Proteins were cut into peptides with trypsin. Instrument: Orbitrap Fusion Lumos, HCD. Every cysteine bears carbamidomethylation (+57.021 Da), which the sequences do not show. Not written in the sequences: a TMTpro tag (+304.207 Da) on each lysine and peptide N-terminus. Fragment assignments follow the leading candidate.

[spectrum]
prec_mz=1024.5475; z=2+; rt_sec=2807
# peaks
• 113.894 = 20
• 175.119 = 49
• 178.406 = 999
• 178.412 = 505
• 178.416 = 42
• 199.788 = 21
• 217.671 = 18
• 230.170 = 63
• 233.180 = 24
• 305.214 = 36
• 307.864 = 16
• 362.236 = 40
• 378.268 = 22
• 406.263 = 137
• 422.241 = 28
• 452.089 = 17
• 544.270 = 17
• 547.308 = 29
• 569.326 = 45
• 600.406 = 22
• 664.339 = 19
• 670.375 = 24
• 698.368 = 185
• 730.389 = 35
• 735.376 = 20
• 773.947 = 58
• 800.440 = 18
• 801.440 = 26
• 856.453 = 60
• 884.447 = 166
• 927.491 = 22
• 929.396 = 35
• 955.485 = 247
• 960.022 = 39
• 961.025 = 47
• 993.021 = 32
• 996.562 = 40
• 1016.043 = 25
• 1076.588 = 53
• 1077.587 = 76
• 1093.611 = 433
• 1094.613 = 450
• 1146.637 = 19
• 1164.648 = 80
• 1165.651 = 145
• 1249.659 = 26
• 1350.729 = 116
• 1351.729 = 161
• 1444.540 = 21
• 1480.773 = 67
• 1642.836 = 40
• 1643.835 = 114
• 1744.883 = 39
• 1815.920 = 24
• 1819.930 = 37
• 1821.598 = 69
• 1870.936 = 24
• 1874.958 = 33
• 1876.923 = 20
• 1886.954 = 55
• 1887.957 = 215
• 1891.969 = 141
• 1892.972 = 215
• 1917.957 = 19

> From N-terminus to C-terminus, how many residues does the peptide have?
It contains 15 residues.

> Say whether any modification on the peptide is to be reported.
No.

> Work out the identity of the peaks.
- 175.12: y1
- 800.44: y7
- 996.56: y9
- 1093.61: y10
- 547.31: y10^2+
- 1164.65: y11
- 1350.73: y12
- 1642.84: y14
- 406.26: b1
- 569.33: b2
- 698.37: b3
- 884.45: b4
- 955.49: b5
- 1076.59: y10-NH3
- 378.27: a1
- 670.38: a3
- 856.45: a4
- 927.49: a5
- 1016.04: precursor-NH3^2+
- 422.24: PPVQ internal
- 664.34: PPVQNQ internal
- 305.21: cleaved tag
- 1094.61: y10 isotope
- 1351.73: y12 isotope

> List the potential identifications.
  TYEWAPPVQNQALAR: 99%

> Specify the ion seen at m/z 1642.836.
Ion y14 is the peak at m/z 1642.836: the last 14 residues (YEWAPPVQNQALAR), charge 1+.

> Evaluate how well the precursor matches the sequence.
Calculated m/z 1024.5479 implies an error of -0.3 ppm.

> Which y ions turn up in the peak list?
y1, y7, y9, y10, y11, y12 and y14.

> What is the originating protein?
Testin (TES, Q9UGI8), residues 110 to 124.